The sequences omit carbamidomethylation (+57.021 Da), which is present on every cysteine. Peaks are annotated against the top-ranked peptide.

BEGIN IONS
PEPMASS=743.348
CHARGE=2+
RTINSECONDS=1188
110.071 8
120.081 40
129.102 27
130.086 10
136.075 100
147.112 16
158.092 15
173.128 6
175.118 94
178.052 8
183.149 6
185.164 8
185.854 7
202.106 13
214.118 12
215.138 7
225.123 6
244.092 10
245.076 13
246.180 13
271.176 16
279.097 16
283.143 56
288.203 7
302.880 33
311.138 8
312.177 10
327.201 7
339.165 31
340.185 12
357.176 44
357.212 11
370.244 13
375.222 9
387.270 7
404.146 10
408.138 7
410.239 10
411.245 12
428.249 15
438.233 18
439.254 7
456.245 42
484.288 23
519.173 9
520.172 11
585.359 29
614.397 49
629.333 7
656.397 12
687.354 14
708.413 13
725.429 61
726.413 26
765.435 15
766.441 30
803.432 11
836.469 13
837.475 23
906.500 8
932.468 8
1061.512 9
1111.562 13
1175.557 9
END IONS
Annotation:
| m/z | ion |
|---|---|
| 147.112 | y1 +K |
| 246.180 | y2 +V |
| 375.222 | y3 +E |
| 585.359 | y5 +PI |
| 656.397 | y6 +A |
| 803.432 | y7 +M[+15.9949] |
| 932.468 | y8 +E |
| 1061.512 | y9 +E |
| 1175.557 | y10 +N |
| 311.138 | b2 +YF |
| 129.102 | y1-H2O |
| 130.086 | y1-NH3 |
| 357.212 | y3-H2O |
| 1111.562 | y10-CH4SO |
| 283.143 | a2 |
| 340.185 | internal-PIE |
| 439.254 | internal-PIEV |
| 520.172 | internal-NEEM[+15.9949] |
| 120.081 | immonium F |
| 136.075 | immonium Y |
Best hit: YFNEEM[+15.9949]APIEVK, high
Modifications: oxidation on M6
Formula: C67H100N14O22S
Cleavages seen: 9 of 11
Protein match: 3-ketoacyl-CoA thiolase, mitochondrial (Acaa2, Q8BWT1)
Taxon: Mus musculus
Order not fixed by the main ion series: Y1-F2, P8-I9

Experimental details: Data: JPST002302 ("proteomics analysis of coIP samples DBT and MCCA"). This one is from Mus musculus. Sample conditions: genotype: wild type; treatment: anti-MCCA antibody pull-down. The proteins had been digested by trypsin. Instrument and fragmentation method: Q Exactive, HCD.